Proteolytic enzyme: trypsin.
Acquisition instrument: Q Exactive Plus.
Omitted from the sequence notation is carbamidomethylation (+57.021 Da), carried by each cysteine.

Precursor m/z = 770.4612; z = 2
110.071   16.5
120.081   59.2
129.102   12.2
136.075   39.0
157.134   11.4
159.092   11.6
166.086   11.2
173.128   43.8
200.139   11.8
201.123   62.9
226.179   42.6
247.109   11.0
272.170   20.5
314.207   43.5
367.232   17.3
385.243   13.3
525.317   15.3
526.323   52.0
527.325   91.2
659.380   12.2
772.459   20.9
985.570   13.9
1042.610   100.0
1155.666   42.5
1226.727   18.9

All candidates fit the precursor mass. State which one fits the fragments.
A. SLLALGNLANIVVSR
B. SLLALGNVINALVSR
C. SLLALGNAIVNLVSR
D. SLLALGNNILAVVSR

B
Matched fragment ions of the b and y series: 7 for A, 9 for B, 7 for C and 7 for D.

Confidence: 0.99
Labelled peaks:
- 173.128: a2+
- 201.123: b2+
- 314.207: b3+
- 367.232: b4-H2O+
- 385.243: b4+
- 527.325: y5-H2O+
- 659.380: y6+
- 772.459: y7+
- 985.570: y9+
- 1042.610: y10+
- 1155.666: y11+
- 1226.727: y12+